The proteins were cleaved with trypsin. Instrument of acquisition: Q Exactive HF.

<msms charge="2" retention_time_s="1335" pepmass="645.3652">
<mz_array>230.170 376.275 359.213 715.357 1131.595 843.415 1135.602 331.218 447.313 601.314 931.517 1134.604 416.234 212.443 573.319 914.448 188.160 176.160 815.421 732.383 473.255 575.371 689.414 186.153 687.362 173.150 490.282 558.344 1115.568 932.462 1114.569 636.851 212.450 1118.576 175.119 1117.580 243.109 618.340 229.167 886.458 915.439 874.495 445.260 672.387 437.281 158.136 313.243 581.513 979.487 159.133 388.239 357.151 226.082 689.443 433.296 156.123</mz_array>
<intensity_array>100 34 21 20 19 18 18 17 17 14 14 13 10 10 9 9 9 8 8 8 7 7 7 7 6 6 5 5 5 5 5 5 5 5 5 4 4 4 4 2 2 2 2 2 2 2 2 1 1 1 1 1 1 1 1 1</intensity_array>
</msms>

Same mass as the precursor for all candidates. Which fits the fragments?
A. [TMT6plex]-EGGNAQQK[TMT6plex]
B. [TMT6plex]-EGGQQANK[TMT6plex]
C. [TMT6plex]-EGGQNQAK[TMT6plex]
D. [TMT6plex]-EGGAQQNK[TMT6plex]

[TMT6plex]-EGGQNQAK[TMT6plex] (C). The b and y ion matches total 7 for A, 9 for B, 13 for C and 7 for D.

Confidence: very strong
Peak labels: 376.275 -> y1, 447.313 -> y2, 575.371 -> y3, 689.414 -> y4, 874.495 -> y6, 931.517 -> y7, 359.213 -> b1, 416.234 -> b2, 473.255 -> b3, 601.314 -> b4, 715.357 -> b5, 843.415 -> b6, 914.448 -> b7, 558.344 -> y3-NH3, 672.387 -> y4-NH3, 331.218 -> a1, 388.239 -> a2, 445.260 -> a3, 573.319 -> a4, 687.362 -> a5, 815.421 -> a6, 886.458 -> a7, 636.851 -> p-NH3 2+, 243.109 -> QN internal, 357.151 -> GGQN internal, 230.170 -> whole tag